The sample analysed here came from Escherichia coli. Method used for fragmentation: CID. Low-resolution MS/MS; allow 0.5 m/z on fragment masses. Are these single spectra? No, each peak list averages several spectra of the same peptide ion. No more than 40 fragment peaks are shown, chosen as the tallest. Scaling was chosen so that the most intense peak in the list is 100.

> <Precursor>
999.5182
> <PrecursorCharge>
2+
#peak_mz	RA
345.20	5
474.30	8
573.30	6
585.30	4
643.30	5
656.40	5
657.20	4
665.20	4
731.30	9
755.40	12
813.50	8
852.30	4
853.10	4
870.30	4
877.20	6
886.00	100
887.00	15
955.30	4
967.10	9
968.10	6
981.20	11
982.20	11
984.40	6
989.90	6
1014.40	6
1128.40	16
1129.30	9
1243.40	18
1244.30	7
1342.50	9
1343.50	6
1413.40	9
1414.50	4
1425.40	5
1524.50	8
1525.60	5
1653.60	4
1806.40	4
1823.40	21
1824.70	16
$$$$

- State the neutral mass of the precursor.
  1997.022 Da [(m/z − 1.00728) × 2].

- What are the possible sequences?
  NIPFLAVDNPADSAVEAVR, confident, 99%

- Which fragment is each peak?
  345.20  y3
474.30  y4
573.30  y5
731.30  y7
1014.40  y10
1128.40  y11
1243.40  y12
1342.50  y13
1413.40  y14
886.00  y17++
585.30  b5
656.40  b6
755.40  b7
870.30  b8
984.40  b9
1425.40  b14
1524.50  b15
1653.60  b16
852.30  b8-H2O
1129.30  y11 M+1
1244.30  y12 M+1
1343.50  y13 M+1
1414.50  y14 M+1
1525.60  b15 M+1

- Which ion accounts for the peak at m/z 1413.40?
  What appears at m/z 1413.40 is y14, namely the last 14 residues (AVDNPADSAVEAVR), charge 1+.